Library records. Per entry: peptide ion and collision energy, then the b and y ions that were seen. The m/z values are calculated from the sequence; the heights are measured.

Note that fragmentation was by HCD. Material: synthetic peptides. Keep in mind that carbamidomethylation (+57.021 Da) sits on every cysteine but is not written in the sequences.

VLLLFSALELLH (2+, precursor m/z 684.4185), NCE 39
156.077  100.0 [y1]
213.160  98.7 [b2]
269.161  23.2 [y2]
326.244  27.8 [b3]
382.245  9.7 [y3]
511.287  5.5 [y4]
624.372  6.5 [y5]
695.409  3.7 [y6]
929.509  6.1 [y8]

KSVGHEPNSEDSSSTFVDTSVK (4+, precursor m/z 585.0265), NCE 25
147.113  7.4 [y1]
216.134  7.8 [b2]
324.682  8.5 [y6++]
333.213  4.0 [y3]
394.179  3.6 [b11+++]
398.216  25.5 [y7++]
423.190  7.0 [b12+++]
434.261  14.9 [y4]
448.740  10.2 [y8++]
492.256  5.2 [y9++]
533.252  7.6 [b10++]
549.288  79.9 [y5]
579.288  28.8 [y11++]
590.765  13.1 [b11++]
634.281  26.7 [b12++]
648.356  100.0 [y6]
677.797  32.0 [b13++]
701.323  4.2 [y13++]
721.313  25.3 [b14++]
771.837  36.9 [b15++]
795.425  65.8 [y7]
845.371  19.8 [b16++]
896.472  18.6 [y8]
983.504  6.3 [y9]

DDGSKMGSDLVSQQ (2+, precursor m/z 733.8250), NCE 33
147.076  100.0 [y1]
231.061  7.8 [b2]
275.135  6.5 [y2]
288.083  2.4 [b3]
346.139  1.9 [b7++]
362.167  12.5 [y3]
375.115  4.5 [b4]
447.169  1.1 [b9++]
461.235  2.9 [y4]
503.210  1.8 [b5]
503.711  1.0 [b10++]
553.245  1.1 [b11++]
634.250  5.9 [b6]
691.272  2.4 [b7]
778.304  2.3 [b8]
893.331  8.4 [b9]
1006.415  9.0 [b10]
1092.535  1.3 [y10]
1105.483  4.4 [b11]
1192.515  0.8 [b12]
1320.574  1.1 [b13]

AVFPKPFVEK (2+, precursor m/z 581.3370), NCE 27
147.113  9.0 [y1]
171.113  23.1 [b2]
276.155  5.5 [y2]
318.181  10.5 [b3]
374.224  3.6 [y6++]
375.224  1.5 [y3]
394.229  0.2 [b7++]
415.234  0.5 [b4]
422.750  28.1 [y7++]
496.284  100.0 [y8++]
522.292  0.5 [y4]
543.329  0.3 [b5]
545.818  5.5 [y9++]
619.345  18.4 [y5]
747.440  4.9 [y6]
787.450  1.3 [b7]
844.493  74.5 [y7]
886.519  4.1 [b8]
991.561  20.2 [y8]
1015.561  6.1 [b9]

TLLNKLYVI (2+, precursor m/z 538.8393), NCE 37
132.102  56.0 [y1]
215.139  100.0 [b2]
231.170  24.4 [y2]
328.223  19.2 [b3]
442.266  10.5 [b4]
570.361  15.8 [b5]
635.413  7.9 [y5]
683.445  47.4 [b6]
749.456  7.1 [y6]
846.508  28.6 [b7]
862.540  9.2 [y7]
945.577  4.0 [b8]

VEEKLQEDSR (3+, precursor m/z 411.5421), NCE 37
175.119  10.1 [y1]
229.118  4.1 [b2]
262.151  100.0 [y2]
317.643  0.2 [y5++]
358.161  0.3 [b3]
374.185  0.2 [y6++]
377.178  12.1 [y3]
438.233  5.0 [y7++]
502.754  0.5 [y8++]
506.221  14.9 [y4]
567.275  0.1 [y9++]
599.340  0.2 [b5]
634.279  32.0 [y5]
747.363  35.7 [y6]
875.458  4.9 [y7]
1004.501  0.3 [y8]

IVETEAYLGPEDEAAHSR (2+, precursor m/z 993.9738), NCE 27
175.119  2.3 [y1]
213.160  6.2 [b2]
262.151  6.3 [y2]
342.202  4.1 [b3]
399.210  6.5 [y3]
443.250  3.4 [b4]
470.247  3.9 [y4]
534.739  1.5 [y10++]
541.284  3.3 [y5]
572.293  6.3 [b5]
591.281  1.1 [y11++]
643.330  14.1 [b6]
670.327  7.0 [y6]
672.813  2.0 [y12++]
708.331  3.4 [y13++]
772.852  1.9 [y14++]
785.354  2.4 [y7]
806.393  19.9 [b7]
823.376  9.7 [y15++]
863.402  2.1 [b16++]
887.898  12.4 [y16++]
919.477  8.8 [b8]
937.432  3.7 [y17++]
976.499  5.5 [b9]
1011.449  39.1 [y9]
1068.470  100.0 [y10]
1181.555  41.1 [y11]
1202.594  0.8 [b11]
1344.618  25.2 [y12]
1415.655  18.0 [y13]
1544.698  4.9 [y14]
1645.745  3.6 [y15]
1725.797  2.5 [b16]
1774.788  3.6 [y16]

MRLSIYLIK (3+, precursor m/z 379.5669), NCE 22
147.113  31.1 [y1]
187.144  3.9 [y3++]
201.120  4.7 [b3++]
244.636  9.4 [b4++]
260.197  46.6 [y2]
268.676  32.2 [y4++]
288.149  5.4 [b2]
301.178  1.9 [b5++]
373.281  59.2 [y3]
382.710  2.0 [b6++]
401.233  5.9 [b3]
488.265  90.3 [b4]
503.326  11.8 [y8++]
536.344  100.0 [y4]
601.349  67.2 [b5]
649.428  8.2 [y5]
764.412  11.8 [b6]
877.496  1.8 [b7]

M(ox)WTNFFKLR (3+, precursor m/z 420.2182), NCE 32
175.119  67.6 [y1]
208.653  3.9 [y3++]
282.187  7.5 [y4++]
288.203  67.6 [y2]
334.122  4.9 [b2]
355.721  9.8 [y5++]
412.742  10.4 [y6++]
416.298  100.0 [y3]
463.266  27.1 [y7++]
556.306  3.0 [y8++]
563.366  60.9 [y4]
710.435  33.1 [y5]
824.478  17.4 [y6]
925.525  12.6 [y7]

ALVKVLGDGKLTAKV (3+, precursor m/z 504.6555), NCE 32
118.086  39.3 [y1]
159.113  2.5 [y3++]
185.128  100.0 [b2]
246.181  33.4 [y2]
266.179  2.5 [y5++]
284.197  21.7 [b3]
317.218  17.1 [y3]
330.226  6.9 [y6++]
358.737  76.3 [y7++]
398.750  1.3 [b8++]
412.292  11.6 [b4]
416.250  3.5 [y8++]
418.266  34.2 [y4]
444.761  10.5 [y9++]
491.308  3.0 [b10++]
501.303  27.4 [y10++]
511.360  41.9 [b5]
531.350  54.0 [y5]
547.850  10.5 [b11++]
550.837  31.3 [y11++]
598.374  8.1 [b12++]
614.885  83.2 [y12++]
624.444  27.1 [b6]
633.893  12.3 [b13++]
659.445  3.1 [y6]
664.419  50.4 [y13++]
681.466  6.5 [b7]
697.940  16.7 [b14++]
716.466  10.3 [y7]
720.961  4.7 [y14++]
796.493  28.0 [b8]
831.493  5.0 [y8]
853.514  7.2 [b9]
888.515  25.9 [y9]
981.609  3.8 [b10]
1001.599  26.7 [y10]
1100.667  13.8 [y11]

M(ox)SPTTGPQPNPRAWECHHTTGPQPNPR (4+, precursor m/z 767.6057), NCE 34
175.119  16.8 [y1]
235.075  22.6 [b2]
272.172  4.4 [y2]
332.127  2.9 [b3]
483.267  11.1 [y4]
552.781  16.4 [y10++]
621.310  4.7 [y11++]
701.326  4.8 [y12++]
708.379  9.2 [y6]
751.356  5.0 [y19+++]
765.400  17.5 [y7]
768.341  100.0 [b20+++]
826.393  13.0 [y21+++]
845.400  14.5 [y22+++]
866.448  21.8 [y8]
879.083  21.6 [y23+++]
912.765  7.5 [y24+++]
945.116  24.5 [y25+++]
967.496  28.1 [y9]
1104.554  8.0 [y10]
1126.530  13.9 [y19++]
1368.644  3.8 [y24++]

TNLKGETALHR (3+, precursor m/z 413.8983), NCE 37
156.593  12.2 [y2++]
175.119  94.9 [y1]
213.135  10.7 [y3++]
216.098  44.0 [b2]
248.653  3.5 [y4++]
299.177  3.7 [y5++]
312.178  73.3 [y2]
329.182  5.9 [b3]
392.209  2.1 [y7++]
425.262  71.7 [y3]
456.257  29.3 [y8++]
496.299  48.4 [y4]
512.799  3.9 [y9++]
514.298  4.0 [b5]
597.347  37.0 [y5]
643.341  4.9 [b6]
726.389  16.9 [y6]
744.389  1.8 [b7]
783.411  100.0 [y7]
911.506  13.6 [y8]

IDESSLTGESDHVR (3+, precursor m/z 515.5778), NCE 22
175.119  2.4 [y1]
206.127  0.8 [y3++]
229.118  66.5 [b2]
263.640  0.3 [y4++]
274.187  1.6 [y2]
307.156  2.0 [y5++]
358.161  11.3 [b3]
371.678  0.7 [y6++]
400.188  8.5 [y7++]
411.246  1.9 [y3]
445.193  2.9 [b4]
450.712  15.6 [y8++]
507.254  14.7 [y9++]
526.273  1.7 [y4]
532.225  1.8 [b5]
550.770  26.5 [y10++]
594.286  46.2 [y11++]
613.305  4.1 [y5]
636.273  0.2 [b12++]
645.309  0.9 [b6]
658.807  95.7 [y12++]
685.807  0.2 [b13++]
716.321  100.0 [y13++]
742.348  1.3 [y6]
746.357  0.3 [b7]
799.369  6.7 [y7]
803.378  0.1 [b8]
900.417  5.5 [y8]
1013.501  0.9 [y9]
1100.533  0.5 [y10]

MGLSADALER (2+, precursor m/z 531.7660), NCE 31
175.119  8.0 [y1]
189.069  37.2 [b2]
302.153  14.0 [b3]
304.162  3.3 [y2]
337.677  0.4 [y6++]
381.193  1.1 [y7++]
389.185  3.5 [b4]
417.246  4.3 [y3]
437.735  1.9 [y8++]
460.222  0.8 [b5]
488.283  22.6 [y4]
575.249  0.5 [b6]
603.310  27.4 [y5]
646.286  0.5 [b7]
674.347  40.1 [y6]
761.379  100.0 [y7]
874.463  15.9 [y8]
931.484  51.2 [y9]